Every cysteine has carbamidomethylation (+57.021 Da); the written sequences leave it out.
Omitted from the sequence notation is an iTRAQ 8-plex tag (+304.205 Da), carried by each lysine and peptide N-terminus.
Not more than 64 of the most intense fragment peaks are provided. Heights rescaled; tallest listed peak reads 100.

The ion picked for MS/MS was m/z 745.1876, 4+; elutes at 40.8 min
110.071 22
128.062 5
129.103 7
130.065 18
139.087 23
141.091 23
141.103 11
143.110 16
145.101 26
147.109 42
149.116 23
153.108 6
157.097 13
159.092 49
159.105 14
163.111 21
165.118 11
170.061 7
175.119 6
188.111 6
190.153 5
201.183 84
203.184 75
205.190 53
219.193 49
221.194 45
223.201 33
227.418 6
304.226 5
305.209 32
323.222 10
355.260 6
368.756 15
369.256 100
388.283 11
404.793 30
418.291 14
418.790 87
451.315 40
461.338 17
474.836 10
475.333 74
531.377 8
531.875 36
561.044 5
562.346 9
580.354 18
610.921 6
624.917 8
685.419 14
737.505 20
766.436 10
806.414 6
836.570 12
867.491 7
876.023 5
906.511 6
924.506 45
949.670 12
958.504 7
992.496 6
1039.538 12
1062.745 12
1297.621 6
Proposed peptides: {"KVIIWKEEN[+0.9840]GTWEK": "98%"}
Chemical formula: C110[13C]28H221N31[15N]4O36 | Precursor mass error: -4.9 ppm | Share of listed intensity explained: 44% | Cleavages seen: 12 of 13 | Observed mass: 2976.721 Da | Stretches of unproven order: none
Annotation:
| m/z | ion |
|---|---|
| 369.256 | b1++ |
| 418.790 | b2++ |
| 475.333 | b3++ |
| 159.092 | W immonium |
| 924.506 | y5 |
| 451.315 | y1 |
| 531.875 | b4++ |
| 305.209 | cleaved tag |
| 737.505 | b1 |
| 580.354 | y2 |
| 685.419 | b9+++ |
| 1039.538 | y6 |
| 949.670 | b3 |
| 836.570 | b2 |
| 1062.745 | b4 |
| 766.436 | y3 |
| 562.346 | y2-H2O |
| 624.917 | b5++ |
| 867.491 | y4 |
| 958.504 | y10++ |
| 1297.621 | y8 |
| 806.414 | internal KEEN[+0.9840] |
| 906.511 | y5-H2O |
| 561.044 | b6+++ |

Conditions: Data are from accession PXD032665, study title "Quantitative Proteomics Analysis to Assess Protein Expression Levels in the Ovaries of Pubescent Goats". The sample is from Capra hircus. Sample details: strain: Anhui white goat; material: ovary; itraq mix: prepubertal and pubertal ovaries. Cleaved with trypsin. The peptides were measured on Q Exactive HF.